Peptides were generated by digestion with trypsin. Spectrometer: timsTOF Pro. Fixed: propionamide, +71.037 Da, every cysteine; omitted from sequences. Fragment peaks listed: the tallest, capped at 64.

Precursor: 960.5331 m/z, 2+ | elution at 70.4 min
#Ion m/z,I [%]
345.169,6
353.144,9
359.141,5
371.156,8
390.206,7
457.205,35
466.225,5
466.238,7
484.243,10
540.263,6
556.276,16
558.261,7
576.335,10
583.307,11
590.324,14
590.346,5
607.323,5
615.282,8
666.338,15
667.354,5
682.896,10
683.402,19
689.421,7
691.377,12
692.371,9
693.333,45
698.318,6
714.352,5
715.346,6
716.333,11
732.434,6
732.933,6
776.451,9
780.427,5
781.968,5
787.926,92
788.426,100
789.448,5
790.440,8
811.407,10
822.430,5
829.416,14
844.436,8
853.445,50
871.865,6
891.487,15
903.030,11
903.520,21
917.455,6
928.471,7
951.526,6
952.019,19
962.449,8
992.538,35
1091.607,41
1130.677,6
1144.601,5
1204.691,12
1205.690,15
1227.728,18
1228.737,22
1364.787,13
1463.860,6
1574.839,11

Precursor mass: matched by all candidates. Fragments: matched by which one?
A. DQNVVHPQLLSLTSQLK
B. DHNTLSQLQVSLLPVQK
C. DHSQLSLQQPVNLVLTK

A = DQNVVHPQLLSLTSQLK. Totals of matched b and y ions: 15 for A, 1 for B and 2 for C.

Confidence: 99%
What each peak is:
  693.333 b6+
  457.205 b4+
  1228.737 y11+ iso1
  952.019 precursor-NH3++
  1227.728 y11+
  556.276 b5+
  1364.787 y12+
  903.030 y16++
  576.335 y5+
  682.896 y12++
  776.451 y7+
  689.421 y6+
  1130.677 y10+
  1463.860 y13+
  732.933 y13++ iso1
  732.434 y13++
  951.526 precursor-H2O++
  607.323 b11-H2O++
  822.430 b15-NH3++
  781.968 y14++
  1144.601 b10+